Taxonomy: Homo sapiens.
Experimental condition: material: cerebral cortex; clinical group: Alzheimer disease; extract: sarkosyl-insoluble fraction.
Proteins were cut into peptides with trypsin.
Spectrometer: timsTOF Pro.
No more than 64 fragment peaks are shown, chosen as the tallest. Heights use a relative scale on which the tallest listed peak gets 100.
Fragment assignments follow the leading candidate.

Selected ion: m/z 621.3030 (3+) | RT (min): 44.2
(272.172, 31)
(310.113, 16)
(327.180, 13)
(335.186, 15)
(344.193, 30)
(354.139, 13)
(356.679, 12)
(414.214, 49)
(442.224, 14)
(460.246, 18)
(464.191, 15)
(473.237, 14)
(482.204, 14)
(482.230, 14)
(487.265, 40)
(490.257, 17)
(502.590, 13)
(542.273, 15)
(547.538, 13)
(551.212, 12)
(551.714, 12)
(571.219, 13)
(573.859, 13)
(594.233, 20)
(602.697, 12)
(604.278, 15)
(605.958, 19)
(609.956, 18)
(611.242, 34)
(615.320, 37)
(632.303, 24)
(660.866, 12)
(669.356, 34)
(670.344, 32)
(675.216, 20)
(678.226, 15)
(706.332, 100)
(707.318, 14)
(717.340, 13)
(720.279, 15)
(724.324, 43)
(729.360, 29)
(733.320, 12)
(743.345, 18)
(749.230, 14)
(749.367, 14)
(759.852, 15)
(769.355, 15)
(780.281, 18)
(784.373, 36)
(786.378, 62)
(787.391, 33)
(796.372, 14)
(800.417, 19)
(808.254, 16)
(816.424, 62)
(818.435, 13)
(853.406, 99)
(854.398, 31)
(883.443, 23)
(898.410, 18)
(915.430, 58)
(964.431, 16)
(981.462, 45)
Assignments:
y2+ +PR	272.172
y4+ +NT	487.265
y5+ +Q	615.320
y6+ +N	729.360
y7+ +G	786.378
y8+ +E	915.430
y13++	759.852
b3+ +SKQ	344.193
b6+ +PLD	669.356
b7+ +F	816.424
y7-NH3+	769.355
y8-NH3+	898.410
internal PLDF	473.237
internal PLDFM	604.278
internal PLDFME	733.320
Top hit: SKQPLDFMEGNQNTPR
ID confidence: confident
Other contenders: none found
Mods: none
Mass error: +4.5 ppm
Share of listed intensity explained: 30%
Bonds covered: 9 of 15
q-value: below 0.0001
Protein match: Inactive phospholipase C-like protein 1 (PLCL1, Q15111)
Position in protein: 225-240
Observed mass: 1860.887 Da
Residues whose order the peaks leave open: S1-Q3, P4-D6, N13-T14, P15-R16
Likely also present: YHLQQNVQFSEDTVR, 3+, precursor 621.97. Ions: b3+ 414.214, b4+ 542.273, y6+ 706.332, b6+ 784.373, y7+ 853.406, b7+ 883.443, y8+ 981.462